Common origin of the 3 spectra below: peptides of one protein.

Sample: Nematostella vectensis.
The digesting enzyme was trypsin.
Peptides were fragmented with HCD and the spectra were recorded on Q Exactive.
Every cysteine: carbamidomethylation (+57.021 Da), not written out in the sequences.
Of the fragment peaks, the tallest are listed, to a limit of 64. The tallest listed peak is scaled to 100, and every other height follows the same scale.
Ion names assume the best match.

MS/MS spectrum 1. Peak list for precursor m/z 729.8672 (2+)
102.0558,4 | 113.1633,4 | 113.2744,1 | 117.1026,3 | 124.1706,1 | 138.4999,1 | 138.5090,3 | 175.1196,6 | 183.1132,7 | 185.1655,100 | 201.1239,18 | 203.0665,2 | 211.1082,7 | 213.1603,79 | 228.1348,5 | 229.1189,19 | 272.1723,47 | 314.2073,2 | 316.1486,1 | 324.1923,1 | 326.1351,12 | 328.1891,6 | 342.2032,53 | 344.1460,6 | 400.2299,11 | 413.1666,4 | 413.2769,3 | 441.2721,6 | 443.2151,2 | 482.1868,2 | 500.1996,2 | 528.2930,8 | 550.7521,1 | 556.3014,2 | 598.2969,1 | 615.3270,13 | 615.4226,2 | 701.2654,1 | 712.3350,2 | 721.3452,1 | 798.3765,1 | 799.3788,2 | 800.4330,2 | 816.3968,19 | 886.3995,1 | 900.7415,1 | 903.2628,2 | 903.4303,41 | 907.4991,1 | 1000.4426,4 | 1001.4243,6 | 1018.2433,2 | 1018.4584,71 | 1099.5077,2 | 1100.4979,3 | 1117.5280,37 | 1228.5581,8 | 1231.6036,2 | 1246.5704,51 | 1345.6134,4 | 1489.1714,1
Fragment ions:
| m/z | ion |
|---|---|
| 102.0558 | imm. E |
| 175.1196 | y1 |
| 185.1655 | a2 |
| 201.1239 | int. VE-CO |
| 203.0665 | int. DS |
| 211.1082 | int. VE-H2O |
| 213.1603 | b2 |
| 229.1189 | int. VE |
| 272.1723 | y2 |
| 314.2073 | a3 |
| 324.1923 | b3-H2O |
| 326.1351 | int. EVD-H2O |
| 328.1891 | int. VEV |
| 342.2032 | b3 |
| 344.1460 | int. EVD |
| 400.2299 | y3 |
| 413.2769 | a4 |
| 441.2721 | b4 |
| 443.2151 | y8-H2O^2 |
| 528.2930 | y4 |
| 550.7521 | y10-NH3^2 |
| 556.3014 | b5 |
| 598.2969 | y5-NH3 |
| 615.3270 | y5 |
| 712.3350 | y6-NH3 |
| 721.3452 | p-NH3^2 |
| 799.3788 | y7-NH3 |
| 816.3968 | y7 |
| 886.3995 | y8-NH3 |
| 903.4303 | y8 |
| 1000.4426 | y9-H2O |
| 1001.4243 | y9-NH3 |
| 1018.4584 | y9 |
| 1099.5077 | y10-H2O |
| 1100.4979 | y10-NH3 |
| 1117.5280 | y10 |
| 1228.5581 | y11-H2O |
| 1246.5704 | y11 |
Rank 1: IVEVDSSNSQQPR
Match confidence: secure
Next best: -

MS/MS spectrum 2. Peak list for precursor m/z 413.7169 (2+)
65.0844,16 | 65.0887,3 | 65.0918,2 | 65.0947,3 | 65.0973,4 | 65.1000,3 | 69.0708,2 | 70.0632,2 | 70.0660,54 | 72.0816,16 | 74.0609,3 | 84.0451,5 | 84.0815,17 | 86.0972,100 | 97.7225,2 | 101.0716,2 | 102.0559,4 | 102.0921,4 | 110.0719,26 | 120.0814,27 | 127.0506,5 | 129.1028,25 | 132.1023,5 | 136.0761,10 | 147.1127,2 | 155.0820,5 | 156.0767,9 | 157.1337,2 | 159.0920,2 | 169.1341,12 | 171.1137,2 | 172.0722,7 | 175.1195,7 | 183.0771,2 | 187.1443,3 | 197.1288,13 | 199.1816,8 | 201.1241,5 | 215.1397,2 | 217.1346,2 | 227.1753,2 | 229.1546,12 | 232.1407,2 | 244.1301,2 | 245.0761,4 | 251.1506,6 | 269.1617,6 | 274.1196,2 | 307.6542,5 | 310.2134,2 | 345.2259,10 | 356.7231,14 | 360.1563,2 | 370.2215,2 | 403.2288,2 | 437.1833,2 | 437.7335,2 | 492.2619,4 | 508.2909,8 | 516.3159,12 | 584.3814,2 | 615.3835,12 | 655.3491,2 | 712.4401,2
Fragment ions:
| m/z | ion |
|---|---|
| 86.0972 | imm. L/I |
| 120.0814 | imm. F |
| 136.0761 | imm. Y |
| 172.0722 | b2 |
| 175.1195 | y1 |
| 232.1407 | y2 |
| 345.2259 | y3 |
| 508.2909 | y4 |
Rank 1: GNFYLGR
Match confidence: probable
Next best: -

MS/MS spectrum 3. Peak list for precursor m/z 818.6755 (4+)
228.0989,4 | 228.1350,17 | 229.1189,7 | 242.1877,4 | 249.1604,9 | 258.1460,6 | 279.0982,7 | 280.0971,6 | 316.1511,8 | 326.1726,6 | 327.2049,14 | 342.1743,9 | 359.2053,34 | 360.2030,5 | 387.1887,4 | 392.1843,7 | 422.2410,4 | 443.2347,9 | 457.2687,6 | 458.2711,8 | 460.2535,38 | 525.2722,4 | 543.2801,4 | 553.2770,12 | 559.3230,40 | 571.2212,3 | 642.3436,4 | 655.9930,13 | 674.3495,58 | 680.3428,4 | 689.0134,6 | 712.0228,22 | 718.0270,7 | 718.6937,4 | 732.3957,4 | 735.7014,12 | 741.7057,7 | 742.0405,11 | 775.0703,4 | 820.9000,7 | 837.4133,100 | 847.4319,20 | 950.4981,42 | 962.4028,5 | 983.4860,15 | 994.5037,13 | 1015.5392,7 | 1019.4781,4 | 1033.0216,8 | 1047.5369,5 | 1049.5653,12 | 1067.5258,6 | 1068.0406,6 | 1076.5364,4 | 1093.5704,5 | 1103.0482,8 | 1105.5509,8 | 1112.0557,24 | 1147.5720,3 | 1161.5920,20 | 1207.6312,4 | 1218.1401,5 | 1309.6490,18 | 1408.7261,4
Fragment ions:
| m/z | ion |
|---|---|
| 229.1189 | b2 |
| 242.1877 | int. IK |
| 258.1460 | int. VSA |
| 279.0982 | int. YD |
| 316.1511 | int. DVT |
| 326.1726 | int. DPL |
| 359.2053 | y3 |
| 392.1843 | int. IYD |
| 460.2535 | y4 |
| 559.3230 | y5 |
| 655.9930 | b17^3 |
| 674.3495 | y6 |
| 689.0134 | b18^3 |
| 718.0270 | b19^3 |
| 732.3957 | b6 |
| 741.7057 | b20^3 |
| 742.0405 | b20^3+i |
| 820.9000 | b14^2 |
| 837.4133 | y7 |
| 950.4981 | y8 |
| 983.4860 | b17^2 |
| 1019.4781 | b9 |
| 1033.0216 | b18^2 |
| 1049.5653 | y9 |
| 1067.5258 | b19-H2O^2 |
| 1076.5364 | b19^2 |
| 1103.0482 | b20-H2O^2 |
| 1112.0557 | b20^2 |
| 1147.5720 | b10 |
| 1161.5920 | b21^2 |
| 1207.6312 | y11 |
| 1218.1401 | b22^2 |
Rank 1: IDIKFDDGDKIQHDPLDVSAVIYDVTPSR
Match confidence: secure
Next best: -

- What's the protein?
  Tudor domain-containing protein (NEMVEDRAFT_v1g247841, A7SWQ8).

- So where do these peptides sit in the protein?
  IVEVDSSNSQQPR (129-141), IDIKFDDGDKIQHDPLDVSAVIYDVTPSR (202-230), GNFYLGR (247-253).

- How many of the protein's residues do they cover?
  The peptides include 49 of the 657 residues of the protein (7%).